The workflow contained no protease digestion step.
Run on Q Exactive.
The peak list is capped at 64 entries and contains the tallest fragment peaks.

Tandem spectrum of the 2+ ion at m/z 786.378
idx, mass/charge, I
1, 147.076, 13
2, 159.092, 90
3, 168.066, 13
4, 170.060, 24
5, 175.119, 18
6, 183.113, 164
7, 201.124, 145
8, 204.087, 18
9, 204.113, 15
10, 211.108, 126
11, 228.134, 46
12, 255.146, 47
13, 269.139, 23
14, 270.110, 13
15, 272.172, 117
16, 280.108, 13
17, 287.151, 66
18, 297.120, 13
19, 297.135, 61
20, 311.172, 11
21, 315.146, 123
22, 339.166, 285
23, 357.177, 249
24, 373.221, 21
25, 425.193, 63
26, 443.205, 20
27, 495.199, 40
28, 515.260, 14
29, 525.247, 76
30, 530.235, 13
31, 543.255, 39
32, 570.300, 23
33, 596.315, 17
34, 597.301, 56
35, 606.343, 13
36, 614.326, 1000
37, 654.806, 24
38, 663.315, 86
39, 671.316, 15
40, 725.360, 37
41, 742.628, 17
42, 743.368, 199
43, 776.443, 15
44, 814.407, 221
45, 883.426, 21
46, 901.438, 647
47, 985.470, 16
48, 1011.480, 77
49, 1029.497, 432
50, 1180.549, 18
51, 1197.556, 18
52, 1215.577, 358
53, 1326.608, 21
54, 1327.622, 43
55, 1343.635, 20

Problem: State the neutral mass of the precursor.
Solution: 1570.741 Da, i.e. (m/z − 1.00728) × 2.

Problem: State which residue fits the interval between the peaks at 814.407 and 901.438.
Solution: The step is 87.031; serine (S) has residue mass 87.032 and matches it.

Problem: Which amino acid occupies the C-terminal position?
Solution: Arginine, written R.

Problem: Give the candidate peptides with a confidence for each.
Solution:
1. EVQWQSAEPGSTPR (confidence 99%)

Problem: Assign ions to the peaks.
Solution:
  159.092 immonium W
  175.119 y1
  201.124 a2
  211.108 b2-18
  228.134 VQ internal
  255.146 y2-17
  272.172 y2
  287.151 QW-28 internal
  315.146 QW internal
  339.166 b3-18
  357.177 b3
  373.221 y3
  443.205 QWQ internal
  515.260 a4
  525.247 b4-18
  530.235 QWQS internal
  543.255 b4
  596.315 y6-18
  597.301 y6-17
  614.326 y6
  663.315 y12-18^2+
  671.316 b5
  725.360 y7-18
  743.368 y7
  814.407 y8
  883.426 y9-18
  901.438 y9
  1011.480 y10-18
  1029.497 y10
  1197.556 y11-18
  1215.577 y11
  1326.608 y12-17
  1343.635 y12

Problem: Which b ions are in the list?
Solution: b3, b4 and b5.

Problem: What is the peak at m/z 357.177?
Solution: The m/z 357.177 peak is b3, meaning the first 3 residues (EVQ), charge 1+.